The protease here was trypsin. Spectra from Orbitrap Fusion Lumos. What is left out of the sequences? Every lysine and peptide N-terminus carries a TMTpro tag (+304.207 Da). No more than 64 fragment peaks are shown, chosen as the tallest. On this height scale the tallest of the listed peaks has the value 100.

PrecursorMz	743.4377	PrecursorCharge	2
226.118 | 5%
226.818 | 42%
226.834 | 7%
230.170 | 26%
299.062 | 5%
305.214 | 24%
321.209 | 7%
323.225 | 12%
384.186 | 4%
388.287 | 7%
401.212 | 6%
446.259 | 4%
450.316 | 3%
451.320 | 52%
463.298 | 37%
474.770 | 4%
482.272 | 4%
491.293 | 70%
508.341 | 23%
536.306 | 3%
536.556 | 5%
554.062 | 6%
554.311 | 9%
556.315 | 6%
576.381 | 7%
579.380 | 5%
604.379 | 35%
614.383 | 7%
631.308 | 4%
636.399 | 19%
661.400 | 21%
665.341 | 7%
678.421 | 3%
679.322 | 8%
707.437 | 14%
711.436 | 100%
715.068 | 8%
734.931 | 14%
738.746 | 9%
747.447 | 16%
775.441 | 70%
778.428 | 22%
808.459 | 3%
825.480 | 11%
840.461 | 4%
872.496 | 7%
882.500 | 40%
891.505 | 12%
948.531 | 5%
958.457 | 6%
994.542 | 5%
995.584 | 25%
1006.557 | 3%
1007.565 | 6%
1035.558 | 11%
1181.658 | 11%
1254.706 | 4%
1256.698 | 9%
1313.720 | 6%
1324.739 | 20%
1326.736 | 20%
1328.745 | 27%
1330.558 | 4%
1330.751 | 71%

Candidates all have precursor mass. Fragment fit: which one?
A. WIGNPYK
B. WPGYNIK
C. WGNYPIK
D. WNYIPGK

Candidate A. The number of matched b and y ions is 12 for A, 4 for B, 4 for C and 5 for D.

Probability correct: 0.99
Fragment annotation: 305.21 -> tag ion, 451.32 -> y1, 463.30 -> a1, 491.29 -> b1, 576.38 -> a2, 604.38 -> b2, 614.38 -> y2, 661.40 -> b3, 711.44 -> y3, 734.93 -> p-NH3++, 747.45 -> a4, 775.44 -> b4, 808.46 -> y4-NH3, 825.48 -> y4, 872.50 -> b5, 882.50 -> y5, 995.58 -> y6, 1007.57 -> a6, 1035.56 -> b6
Another precursor seems to contribute: EGSSLLGSDAGELAGAGK (3+), giving 508.34 -> y2, 579.38 -> y3, 636.40 -> y4, 665.34 -> b4, 707.44 -> y5, 778.43 -> b5, 891.51 -> b6, 948.53 -> b7